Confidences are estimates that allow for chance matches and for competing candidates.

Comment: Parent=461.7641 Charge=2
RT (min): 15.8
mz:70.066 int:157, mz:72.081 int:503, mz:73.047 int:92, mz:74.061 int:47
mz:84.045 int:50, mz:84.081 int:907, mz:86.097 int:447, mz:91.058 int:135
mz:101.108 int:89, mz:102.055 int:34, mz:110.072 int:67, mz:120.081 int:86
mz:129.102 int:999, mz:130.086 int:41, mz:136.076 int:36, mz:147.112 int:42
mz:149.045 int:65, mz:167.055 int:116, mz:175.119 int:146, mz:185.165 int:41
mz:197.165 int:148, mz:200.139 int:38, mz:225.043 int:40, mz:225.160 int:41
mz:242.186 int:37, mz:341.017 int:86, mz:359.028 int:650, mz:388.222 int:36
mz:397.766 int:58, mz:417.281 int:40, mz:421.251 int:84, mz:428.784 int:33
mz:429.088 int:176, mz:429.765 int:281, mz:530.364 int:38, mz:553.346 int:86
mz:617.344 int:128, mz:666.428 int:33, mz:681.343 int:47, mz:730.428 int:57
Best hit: KIM[Oxidation]LM[Oxidation]VR
Match probability: 90%
Formula: C39H75N11O10S2; Cleavages seen: 2 of 6; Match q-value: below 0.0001; From protein: 6-phosphogluconate dehydrogenase, decarboxylating (gnd, B6ERV5); Position in protein: 69-75; Taxon: Aliivibrio salmonicida; Measured neutral mass: 921.514 Da; Order not shown by the fragments: K1-I2, M3-V6
Peak annotations: y1+ 175.119; y5+ 681.343; b2+ 242.186; y5-CH4SO+ 617.344; y6-CH4SO+ 730.428; b2-NH3+ 225.160; a1+ 101.108; precursor-CH4SO++ 429.765; imm(V) 72.081; imm(K-NH3) 84.081; imm(L/I) 86.097

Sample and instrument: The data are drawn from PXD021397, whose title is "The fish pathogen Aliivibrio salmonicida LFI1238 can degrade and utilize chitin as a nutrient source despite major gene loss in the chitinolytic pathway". The material is from Aliivibrio salmonicida LFI1238. The sample: strain: LFI1238; medium: minimal medium with 1% beta-chitin as sole carbon source; time: mid-exponential phase. Cleaved with trypsin. Fragmentation was carried out by HCD, with Q Exactive as the instrument.